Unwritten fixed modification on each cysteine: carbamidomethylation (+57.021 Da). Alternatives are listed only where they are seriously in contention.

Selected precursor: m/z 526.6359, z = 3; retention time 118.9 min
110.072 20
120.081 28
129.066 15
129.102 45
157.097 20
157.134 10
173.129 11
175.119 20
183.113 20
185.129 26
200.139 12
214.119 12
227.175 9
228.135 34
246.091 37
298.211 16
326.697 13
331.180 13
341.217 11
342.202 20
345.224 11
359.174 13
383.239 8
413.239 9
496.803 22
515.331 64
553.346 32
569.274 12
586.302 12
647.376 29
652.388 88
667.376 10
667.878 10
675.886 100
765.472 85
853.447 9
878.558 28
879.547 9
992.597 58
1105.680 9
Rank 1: AGVGGMINILHGLGLR
Match confidence: 99%
Molecular formula: C69H120N22O18S; Calculated monoisotopic mass: 1576.8872 Da; Mass error: -0.8 ppm; Share of listed intensity explained: 82%; Cleavages seen: 11 of 15; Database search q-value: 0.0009; From protein: Uncharacterized protein (NEMVEDRAFT_v1g235305, A7SDG1); Position in protein: 129-144; Species: Nematostella vectensis; Precursor neutral mass: 1576.886 Da; Termini: one end was not made by the enzyme
Assigned peaks: imm(H) at 110.07 | b2 at 129.07 | int. GV-CO at 129.10 | int. GV at 157.10 | y1 at 175.12 | a3 at 200.14 | int. GVG at 214.12 | int. IL at 227.18 | b3 at 228.14 | int. GGM at 246.09 | y6++ at 326.70 | int. INI at 341.22 | y3 at 345.22 | int. MIN at 359.17 | y7++ at 383.24 | y9++ at 496.80 | y5 at 515.33 | y10++ at 553.35 | b7 at 586.30 | y12++ at 647.38 | y6 at 652.39 | y13-NH3++ at 667.38 | y13-NH3++ isotope at 667.88 | y13++ at 675.89 | y7 at 765.47 | y8 at 878.56 | y9 at 992.60 | y10 at 1105.68

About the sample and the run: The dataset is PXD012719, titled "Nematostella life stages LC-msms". Origin (species): Nematostella vectensis. Digestion enzyme: trypsin. For these measurements the instrument was Q Exactive and fragmentation was done by HCD.